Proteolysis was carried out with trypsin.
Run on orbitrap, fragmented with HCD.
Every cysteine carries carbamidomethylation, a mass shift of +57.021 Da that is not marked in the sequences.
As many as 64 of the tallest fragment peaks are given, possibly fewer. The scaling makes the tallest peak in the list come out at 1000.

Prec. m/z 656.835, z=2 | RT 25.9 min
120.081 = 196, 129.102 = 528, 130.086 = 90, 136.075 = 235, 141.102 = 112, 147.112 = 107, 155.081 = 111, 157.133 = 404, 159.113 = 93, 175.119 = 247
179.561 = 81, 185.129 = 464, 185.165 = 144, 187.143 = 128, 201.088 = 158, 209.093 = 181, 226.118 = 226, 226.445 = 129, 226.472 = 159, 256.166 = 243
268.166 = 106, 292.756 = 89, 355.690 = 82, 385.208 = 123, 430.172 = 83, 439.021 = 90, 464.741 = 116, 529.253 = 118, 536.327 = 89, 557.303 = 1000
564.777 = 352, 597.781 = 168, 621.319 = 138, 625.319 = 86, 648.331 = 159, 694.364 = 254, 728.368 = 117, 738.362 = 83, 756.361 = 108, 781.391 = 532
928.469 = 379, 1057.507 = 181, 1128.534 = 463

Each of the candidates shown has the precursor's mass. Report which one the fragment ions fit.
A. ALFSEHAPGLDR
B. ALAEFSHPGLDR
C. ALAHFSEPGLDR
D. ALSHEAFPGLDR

Option B: ALAEFSHPGLDR.

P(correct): 99%
Fragment ions:
  120.081 imm(F)
  155.081 PG internal
  157.133 a2
  175.119 y1
  185.129 b2
  201.088 AE internal
  256.166 b3
  268.166 PGL internal
  385.208 b4
  464.741 y8(2+)
  529.253 y9(2+)
  557.303 y5
  564.777 y10(2+)
  621.319 y11(2+)
  648.331 precursor-NH3(2+)
  694.364 y6
  728.368 a7
  738.362 b7-H2O
  756.361 b7
  781.391 y7
  928.469 y8
  1057.507 y9
  1128.534 y10